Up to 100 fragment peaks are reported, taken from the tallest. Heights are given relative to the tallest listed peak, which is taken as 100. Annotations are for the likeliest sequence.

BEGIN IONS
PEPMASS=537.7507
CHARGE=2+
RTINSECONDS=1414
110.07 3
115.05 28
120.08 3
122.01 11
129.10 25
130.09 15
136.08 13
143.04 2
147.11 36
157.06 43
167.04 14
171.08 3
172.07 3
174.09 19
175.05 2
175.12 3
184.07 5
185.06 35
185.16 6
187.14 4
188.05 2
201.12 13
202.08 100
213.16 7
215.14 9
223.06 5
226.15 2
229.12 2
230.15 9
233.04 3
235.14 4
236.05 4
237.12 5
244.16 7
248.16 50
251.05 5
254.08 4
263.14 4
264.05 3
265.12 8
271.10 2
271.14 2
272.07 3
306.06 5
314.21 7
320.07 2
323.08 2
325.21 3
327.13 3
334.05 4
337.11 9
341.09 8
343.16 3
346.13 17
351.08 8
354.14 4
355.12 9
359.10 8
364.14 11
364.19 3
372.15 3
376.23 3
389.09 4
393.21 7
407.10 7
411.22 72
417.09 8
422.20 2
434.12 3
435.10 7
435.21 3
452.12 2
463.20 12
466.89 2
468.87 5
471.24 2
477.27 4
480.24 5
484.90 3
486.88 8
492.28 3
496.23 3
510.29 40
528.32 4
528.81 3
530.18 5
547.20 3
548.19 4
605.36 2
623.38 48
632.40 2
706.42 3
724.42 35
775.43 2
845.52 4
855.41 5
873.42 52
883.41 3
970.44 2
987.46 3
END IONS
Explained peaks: y1 (147.11), y2 (248.16), y3 (411.22), y4 (510.29), y5 (623.38), y6 (724.42), y7 (873.42), y8 (987.46), b2 (202.08), b3 (351.08), b4 (452.12), y1-H2O (129.10), y1-NH3 (130.09), y2-H2O (230.15), y3-H2O (393.21), y4-H2O (492.28), y5-H2O (605.36), y6-H2O (706.42), y7-H2O (855.41), y8-NH3 (970.44), b2-H2O (184.07), b2-NH3 (185.06), b3-NH3 (334.05), b4-H2O (434.12), b4-NH3 (435.10), b5-H2O (547.20), b5-NH3 (548.19), a2 (174.09), a3 (323.08), LV-CO internal (185.16), TL-CO internal (187.14), LV internal (213.16), TL internal (215.14), C(mmts)T-CO internal (223.06), C(mmts)T-H2O internal (233.04), VY-CO internal (235.14), NC(mmts)-CO internal (236.05), YT-CO internal (237.12), C(mmts)T internal (251.05), VY internal (263.14), NC(mmts) internal (264.05), YT internal (265.12), TLV internal (314.21), C(mmts)TL-H2O internal (346.13), C(mmts)TL internal (364.14), VYT internal (364.19), LVY internal (376.23), C(mmts)TLV internal (463.20), Imm-Y (136.08)
Putative IDs:
1. SNC(mmts)TLVYTK	99%
PTMs: methylthio (MMTS) blocking on C3
Calculated monoisotopic mass: 1073.4886 Da
Precursor error: -1.6 ppm
Intensity explained: 72%
Bond coverage: 8 of 8
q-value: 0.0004
Measured neutral mass: 1073.487 Da
Residues whose order the peaks leave open: none

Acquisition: The peptides come from proteins digested with trypsin. Data were collected with HCD fragmentation on Orbitrap Exploris 480.